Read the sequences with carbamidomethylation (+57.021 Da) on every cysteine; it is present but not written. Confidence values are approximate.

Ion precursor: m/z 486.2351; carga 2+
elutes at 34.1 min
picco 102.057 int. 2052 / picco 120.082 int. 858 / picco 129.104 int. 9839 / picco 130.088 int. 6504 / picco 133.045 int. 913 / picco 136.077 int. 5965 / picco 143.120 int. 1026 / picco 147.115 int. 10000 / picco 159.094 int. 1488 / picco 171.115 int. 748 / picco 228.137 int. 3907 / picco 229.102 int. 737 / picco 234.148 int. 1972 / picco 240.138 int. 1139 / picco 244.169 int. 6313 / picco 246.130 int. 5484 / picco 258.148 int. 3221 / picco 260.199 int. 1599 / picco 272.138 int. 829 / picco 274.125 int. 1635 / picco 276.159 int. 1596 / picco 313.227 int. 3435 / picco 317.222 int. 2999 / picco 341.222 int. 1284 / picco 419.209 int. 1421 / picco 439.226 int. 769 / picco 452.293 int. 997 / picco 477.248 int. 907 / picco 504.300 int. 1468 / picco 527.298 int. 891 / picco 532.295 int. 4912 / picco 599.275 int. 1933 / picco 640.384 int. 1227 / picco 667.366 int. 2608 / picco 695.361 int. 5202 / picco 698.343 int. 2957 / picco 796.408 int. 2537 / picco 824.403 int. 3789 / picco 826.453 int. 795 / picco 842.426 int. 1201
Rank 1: CLVSYDSK, 99%
Chemical formula: C41H66N10O15S | Monoisotopic mass: 970.4430 Da | Precursor error: +13.0 ppm | Bonds covered: 4 of 7 | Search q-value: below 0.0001 | Protein match: DUF1797 domain-containing protein (CKN69_07990, A0A2R7ZZF7) | Position in protein: 37-44 | Observed mass: 970.456 Da
Fragment matches: 129.104 y1-H2O; 130.088 y1-NH3; 133.045 a1; 136.077 Imm-Y; 147.115 y1; 234.148 y2; 246.130 a2; 274.125 b2; 599.275 y5; 698.343 y6

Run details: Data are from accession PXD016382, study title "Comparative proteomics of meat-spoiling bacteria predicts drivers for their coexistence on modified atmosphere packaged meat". Recorded for this sample: material: bacterial cells; medium: meat simulation medium; time: exponential growth phase. Proteins were cut into peptides with trypsin. Instrument used: Q Exactive HF-X. Fragmentation used: HCD.